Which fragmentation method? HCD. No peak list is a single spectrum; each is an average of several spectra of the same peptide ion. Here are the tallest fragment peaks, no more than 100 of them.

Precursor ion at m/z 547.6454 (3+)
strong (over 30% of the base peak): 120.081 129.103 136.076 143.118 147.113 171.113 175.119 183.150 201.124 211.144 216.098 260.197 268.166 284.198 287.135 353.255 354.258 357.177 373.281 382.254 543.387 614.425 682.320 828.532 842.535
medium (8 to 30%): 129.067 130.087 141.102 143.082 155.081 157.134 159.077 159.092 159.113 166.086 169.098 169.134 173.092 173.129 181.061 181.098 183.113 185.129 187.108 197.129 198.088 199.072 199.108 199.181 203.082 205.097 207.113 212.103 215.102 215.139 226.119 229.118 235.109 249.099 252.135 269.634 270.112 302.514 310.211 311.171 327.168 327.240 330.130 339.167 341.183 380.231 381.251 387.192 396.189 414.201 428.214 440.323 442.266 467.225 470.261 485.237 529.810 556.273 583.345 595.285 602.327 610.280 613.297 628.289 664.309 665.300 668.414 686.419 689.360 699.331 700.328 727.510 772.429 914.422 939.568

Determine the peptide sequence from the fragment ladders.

The precursor ion at m/z 547.6454 carries charge 3+, so its neutral mass is 1639.914 Da.

y ions, from the C-terminus, starting at water plus a proton (19.018):
y1 147.113: +128.095 = K
y2 260.197: +113.084 = L/I
y3 373.281: +113.084 = L/I
y5 543.387: +170.106 = a gap that could be A + V, or G + L/I
y6 614.425: +71.038 = A
y7 727.510: +113.085 = L/I
y8 842.535: +115.025 = D
Delta mass, final y ion to intact peptide (MH+): 798.39 = residues not identified by this step

For the b series, read from the N-terminus and start from a proton (1.007):
b2 216.098: +215.091 = a gap that could be N + T, or Q + S
b3 287.135: +71.037 = A
b5 485.237: +198.102 = a gap that could be P + T
b6 556.273: +71.036 = A
b7 613.297: +57.024 = G
b8 700.328: +87.031 = S
b10 914.422: +214.094 = a gap that could be D + V

Given the precursor mass, the b ion at 700.328 and the y ion at 842.535 break bonds that are 99.07 apart: V

Putting the steps together: [215.091]A[198.102]AGSVDLA[170.106]LLK. This is not a full sequence. L = Leu or Ile.

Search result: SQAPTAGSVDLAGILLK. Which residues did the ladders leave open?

The gap of 215.091 is SQ, calculated 215.091.
The gap of 198.102 is PT, calculated 198.100.
The gap of 170.106 is GI, calculated 170.106.
Calculated mass 1639.914 Da; observed 1639.914 Da.

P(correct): 0.99
Peak assignments:
y1 +K	147.113
y2 +L	260.197
y3 +L	373.281
y5 +GI	543.387
y6 +A	614.425
y7 +L	727.510
y8 +D	842.535
b2 +SQ	216.098
b3 +A	287.135
b5 +PT	485.237
b6 +A	556.273
b7 +G	613.297
b8 +S	700.328
b10 +VD	914.422
y1-H2O	129.103
y1-NH3	130.087
b2-H2O	198.088
b2-NH3	199.072
b3-NH3	270.112
b5-H2O	467.225
b7-H2O	595.285
b8-H2O	682.320
GIL internal	284.198
PTAG internal	327.168
APTA internal	341.183
DLAG internal	357.177
PTAGS internal	414.201